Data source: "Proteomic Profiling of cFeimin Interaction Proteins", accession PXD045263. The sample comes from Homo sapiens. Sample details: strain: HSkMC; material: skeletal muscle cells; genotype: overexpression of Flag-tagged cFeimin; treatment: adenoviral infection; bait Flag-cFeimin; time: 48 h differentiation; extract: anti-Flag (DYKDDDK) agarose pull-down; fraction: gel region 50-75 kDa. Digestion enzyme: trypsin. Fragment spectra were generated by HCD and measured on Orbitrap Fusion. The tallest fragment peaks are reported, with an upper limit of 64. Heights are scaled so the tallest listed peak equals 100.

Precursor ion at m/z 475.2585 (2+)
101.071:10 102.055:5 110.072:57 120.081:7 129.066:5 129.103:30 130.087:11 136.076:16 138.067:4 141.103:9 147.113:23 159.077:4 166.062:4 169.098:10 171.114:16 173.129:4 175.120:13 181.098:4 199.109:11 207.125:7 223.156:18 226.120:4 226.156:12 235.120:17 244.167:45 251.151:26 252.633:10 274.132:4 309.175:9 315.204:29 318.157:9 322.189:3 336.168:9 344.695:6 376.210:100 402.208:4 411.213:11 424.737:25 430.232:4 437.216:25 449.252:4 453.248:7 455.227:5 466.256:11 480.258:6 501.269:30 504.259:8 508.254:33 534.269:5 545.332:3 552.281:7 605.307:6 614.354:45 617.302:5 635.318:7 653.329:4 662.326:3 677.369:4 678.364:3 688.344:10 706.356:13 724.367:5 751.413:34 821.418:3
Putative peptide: TPHLADAPK
Confidence in the match: high
Precursor mass error: -0.5 ppm
Backbone bonds with an ion: 8 of 8
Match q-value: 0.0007
Organism: Homo sapiens
Precursor neutral mass: 948.502 Da
Peptide ends: one end was not made by the enzyme
Peak assignments: 147.113 y1, 244.167 y2, 315.204 y3, 430.232 y4, 501.269 y5, 614.354 y6, 751.413 y7, 376.210 y7++, 424.737 y8++, 199.109 b2, 336.168 b3, 449.252 b4, 635.318 b6, 706.356 b7, 402.208 b8++, 129.103 y1-H2O, 130.087 y1-NH3, 226.156 y2-H2O, 181.098 b2-H2O, 617.302 b6-H2O, 688.344 b7-H2O, 171.114 a2, 678.364 a7, 466.256 p-H2O++, 141.103 internal-AP-CO, 169.098 internal-AP, 207.125 internal-PH-CO, 223.156 internal-HL-CO, 235.120 internal-PH, 251.151 internal-HL, 322.189 internal-HLA, 437.216 internal-HLAD, 534.269 internal-PHLAD, 605.307 internal-PHLADA, 110.072 imm H